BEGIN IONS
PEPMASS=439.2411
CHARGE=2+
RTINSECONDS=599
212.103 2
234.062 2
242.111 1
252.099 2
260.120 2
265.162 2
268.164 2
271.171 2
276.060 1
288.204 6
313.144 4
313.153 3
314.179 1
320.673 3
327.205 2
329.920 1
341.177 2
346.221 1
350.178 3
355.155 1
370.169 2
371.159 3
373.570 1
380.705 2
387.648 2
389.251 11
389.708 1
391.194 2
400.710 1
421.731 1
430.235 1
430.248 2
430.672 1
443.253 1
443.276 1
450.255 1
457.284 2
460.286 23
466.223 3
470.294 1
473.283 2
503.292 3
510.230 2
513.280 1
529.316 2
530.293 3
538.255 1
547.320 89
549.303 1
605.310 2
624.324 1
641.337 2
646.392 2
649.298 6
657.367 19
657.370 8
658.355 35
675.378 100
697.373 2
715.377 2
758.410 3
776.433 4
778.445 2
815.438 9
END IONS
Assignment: TTQSATIR
Reliability: 0.99
Molecular formula: C35H64N12O14; Calculated mass: 876.4665 Da; Mass error: +1.3 ppm; Intensity explained: 74%; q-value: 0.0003; Organism: Caulobacter vibrioides; Observed mass: 876.468 Da
Assignments: y5-H2O^2 265.162 | y2 288.204 | b3-H2O 313.153 | y3 389.251 | precursor-H2O^2 430.235 | y4 460.286 | y5-H2O 529.316 | y5-NH3 530.293 | y5 547.320 | y6-H2O 657.367 | y6-NH3 658.355 | y6 675.378 | y7-H2O 758.410 | y7 776.433

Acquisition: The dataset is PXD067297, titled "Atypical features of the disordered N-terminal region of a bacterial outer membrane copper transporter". Origin (species): Caulobacter vibrioides NA1000. The sample: strain: NA1000; medium: PYE. Enzyme used for proteolysis: trypsin. Analysis was carried out on timsTOF Pro.